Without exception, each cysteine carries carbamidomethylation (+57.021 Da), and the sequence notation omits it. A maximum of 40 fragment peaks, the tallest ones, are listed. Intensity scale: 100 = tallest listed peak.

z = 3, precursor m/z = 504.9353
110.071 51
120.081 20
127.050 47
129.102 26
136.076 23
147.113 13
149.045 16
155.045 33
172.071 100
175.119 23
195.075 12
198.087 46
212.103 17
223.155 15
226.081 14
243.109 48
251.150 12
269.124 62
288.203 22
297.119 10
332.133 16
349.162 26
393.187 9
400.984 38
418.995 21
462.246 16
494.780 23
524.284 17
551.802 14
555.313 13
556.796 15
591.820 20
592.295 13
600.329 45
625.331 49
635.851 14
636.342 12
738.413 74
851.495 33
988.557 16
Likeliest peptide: GNAAPNHIITFTTR
Assignment confidence: near certain, 99%
Elemental formula: C66H105N21O20
Monoisotopic mass: 1511.7845 Da
Mass error: -0.3 ppm
Matched intensity: 64%
Backbone bonds with an ion: 10 of 13
Order taken from the database: G1-N2, F11-T13
Peak assignments:
110.071 51 immonium H
120.081 20 immonium F
127.050 47 n/a
129.102 26 n/a
136.076 23 n/a
147.113 13 n/a
149.045 16 n/a
155.045 33 b2-NH3
172.071 100 b2
175.119 23 y1
195.075 12 n/a
198.087 46 n/a
212.103 17 int. PN
223.155 15 int. HI-CO
226.081 14 b3-NH3
243.109 48 b3
251.150 12 int. HI
269.124 62 n/a
288.203 22 n/a
297.119 10 b4-NH3
332.133 16 n/a
349.162 26 int. PNH
393.187 9 b5-H2O
400.984 38 n/a
418.995 21 n/a
462.246 16 int. PNHI
494.780 23 y8²⁺
524.284 17 y4
551.802 14 y9²⁺
555.313 13 n/a
556.796 15 n/a
591.820 20 y10-NH3²⁺
592.295 13 n/a
600.329 45 y10²⁺
625.331 49 y5
635.851 14 y11²⁺
636.342 12 n/a
738.413 74 y6
851.495 33 y7
988.557 16 y8

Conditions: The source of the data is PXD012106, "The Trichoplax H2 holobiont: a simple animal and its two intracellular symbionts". Sample: Trichoplax sp. H2. Conditions of this sample: material: whole animals. Digested with trypsin. Acquired on Q Exactive with HCD.